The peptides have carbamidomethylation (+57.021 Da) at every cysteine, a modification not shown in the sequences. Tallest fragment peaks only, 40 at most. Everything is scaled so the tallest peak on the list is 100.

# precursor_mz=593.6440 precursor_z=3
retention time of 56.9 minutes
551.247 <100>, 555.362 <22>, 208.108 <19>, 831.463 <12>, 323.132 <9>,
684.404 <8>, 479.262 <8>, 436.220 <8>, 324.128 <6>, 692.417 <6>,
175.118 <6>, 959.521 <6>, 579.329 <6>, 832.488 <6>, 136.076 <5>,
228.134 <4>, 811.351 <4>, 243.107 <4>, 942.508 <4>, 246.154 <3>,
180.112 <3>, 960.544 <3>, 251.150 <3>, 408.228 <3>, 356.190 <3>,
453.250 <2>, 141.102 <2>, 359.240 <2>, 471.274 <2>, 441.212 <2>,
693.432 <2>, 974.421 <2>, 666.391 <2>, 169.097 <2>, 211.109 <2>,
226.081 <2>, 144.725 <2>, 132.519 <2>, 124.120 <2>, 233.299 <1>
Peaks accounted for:
- y(1) +R, 175.118
- y(5), 579.329
- y(6) +L, 692.417
- b(4), 453.250
- b(7) +DEN, 811.351
- b(8) +Y, 974.421
- b(4)-NH3, 436.220
- b(5)-NH3, 551.247
- internal AP-CO, 141.102
- internal AP, 169.097
- internal NQ, 243.107
- immonium Y, 136.076
Suggested sequence: IPNQDENYILVAPHR
Reliability: very likely, 90%
Other contenders: none
Mods: none
Matched intensity: 51%
Bonds covered: 6 of 14
Organism: Streptococcus pneumoniae
Neutral mass: 1777.910 Da
Stretches of unproven order: I1-Q4, D5-N7, V11-H14
Probable second peptide in the scan: INQFEPVLAR (2+), giving b(2) 228.134, y(2) 246.154, b(3) 356.190, y(3) 359.240, y(5) 555.362, y(6) 684.404, y(7) 831.463, y(8) 959.521

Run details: The sample was prepared from Streptococcus pneumoniae TIGR4. Recorded for this sample: strain: TIGR4; material: purified 70S ribosome; extract: in-gel trypsin digest, three gel slices. The digesting enzyme was trypsin. The experiment used Q Exactive HF as its mass spectrometer.